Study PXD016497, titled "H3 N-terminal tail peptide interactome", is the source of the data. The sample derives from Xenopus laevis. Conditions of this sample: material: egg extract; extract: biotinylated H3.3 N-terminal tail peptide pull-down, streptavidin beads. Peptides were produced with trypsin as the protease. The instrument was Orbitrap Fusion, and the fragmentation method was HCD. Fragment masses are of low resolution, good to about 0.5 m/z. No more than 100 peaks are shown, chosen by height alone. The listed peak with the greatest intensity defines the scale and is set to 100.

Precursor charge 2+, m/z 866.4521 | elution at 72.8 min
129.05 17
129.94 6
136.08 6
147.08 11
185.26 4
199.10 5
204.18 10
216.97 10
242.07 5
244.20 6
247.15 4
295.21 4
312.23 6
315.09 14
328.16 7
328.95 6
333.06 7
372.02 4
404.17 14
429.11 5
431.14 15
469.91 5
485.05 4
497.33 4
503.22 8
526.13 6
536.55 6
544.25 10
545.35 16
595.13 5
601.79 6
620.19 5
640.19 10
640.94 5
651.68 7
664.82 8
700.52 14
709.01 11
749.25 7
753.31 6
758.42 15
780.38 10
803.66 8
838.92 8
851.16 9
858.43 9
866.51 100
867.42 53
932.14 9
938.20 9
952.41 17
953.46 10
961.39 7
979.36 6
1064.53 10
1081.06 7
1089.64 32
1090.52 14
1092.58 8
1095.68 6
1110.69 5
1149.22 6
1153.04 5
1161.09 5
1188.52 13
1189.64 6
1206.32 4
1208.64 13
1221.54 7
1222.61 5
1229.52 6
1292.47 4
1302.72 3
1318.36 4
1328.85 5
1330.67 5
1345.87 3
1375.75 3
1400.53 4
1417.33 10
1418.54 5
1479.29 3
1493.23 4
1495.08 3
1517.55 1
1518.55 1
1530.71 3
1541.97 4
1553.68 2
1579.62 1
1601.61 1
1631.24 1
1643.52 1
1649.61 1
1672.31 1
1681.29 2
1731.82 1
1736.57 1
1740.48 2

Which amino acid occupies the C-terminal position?
K (lysine).

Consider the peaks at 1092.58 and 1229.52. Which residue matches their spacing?
The residue mass of histidine (H) is 137.06, which matches the gap of 136.94.

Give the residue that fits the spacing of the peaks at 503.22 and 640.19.
The spacing comes out at 136.97. That corresponds to histidine (H), residue mass 137.06.

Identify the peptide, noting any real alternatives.
TDVDLVHAQIHVAEGK
Estimated probability: 0.99
Lower-ranked matches: none found

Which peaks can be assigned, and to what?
{"129.05": "y1-H2O", "147.08": "y1", "199.10": "b2-H2O", "204.18": "y2", "216.97": "b2", "333.06": "y3", "404.17": "y4", "431.14": "b4", "503.22": "y5", "526.13": "b5-H2O", "544.25": "b5", "545.35": "y10++", "595.13": "y11++", "640.19": "y6", "651.68": "y12++", "700.52": "b13++", "709.01": "y13++", "753.31": "y7", "758.42": "y14++", "780.38": "b7", "952.41": "y9", "953.46": "y9 M+1", "961.39": "b9-H2O", "979.36": "b9", "1089.64": "y10", "1090.52": "y10 M+1", "1092.58": "b10", "1188.52": "y11", "1189.64": "y11 M+1", "1229.52": "b11", "1328.85": "b12"}